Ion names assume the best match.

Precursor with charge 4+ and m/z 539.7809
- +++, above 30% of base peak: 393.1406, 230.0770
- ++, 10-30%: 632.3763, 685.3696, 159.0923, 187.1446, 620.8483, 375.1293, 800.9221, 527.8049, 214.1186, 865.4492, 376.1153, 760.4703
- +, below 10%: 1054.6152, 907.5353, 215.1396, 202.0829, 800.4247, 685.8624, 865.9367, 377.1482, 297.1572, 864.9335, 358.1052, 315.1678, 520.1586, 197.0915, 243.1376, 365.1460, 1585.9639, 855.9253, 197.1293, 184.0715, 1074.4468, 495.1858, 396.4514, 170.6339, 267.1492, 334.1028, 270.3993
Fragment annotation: y5 (632.38), y6 +K (760.47), y7 +F (907.54), y8 +F (1054.62), y8++ (527.80), y9++ +W (620.85), y10++ +E (685.37), y12++ +TE (800.42), y13++ +E (864.93), b2 +VN (214.12), b3 +T (315.17), y13-H2O++ (855.93), b2-NH3 (197.09), b3-H2O (297.16), W immonium (159.09), y12++ 13C (800.92)
Best candidate: VNTLETEEWFFKDITRK
Match confidence: 99%
Other possibilities: none
Modified residues: none
Monoisotopic mass: 2155.0950 Da
Precursor mass error: -0.2 ppm
Bonds covered: 10 of 16
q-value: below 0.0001
Taxon: Mus musculus
Precursor neutral mass: 2155.094 Da
Order taken from the database: V1-N2, T6-E7, D13-K17

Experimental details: In terms of species, the sample is from Mus musculus. Peptides were produced with trypsin as the protease. Instrument: Orbitrap Exploris 480 (fragmentation by HCD).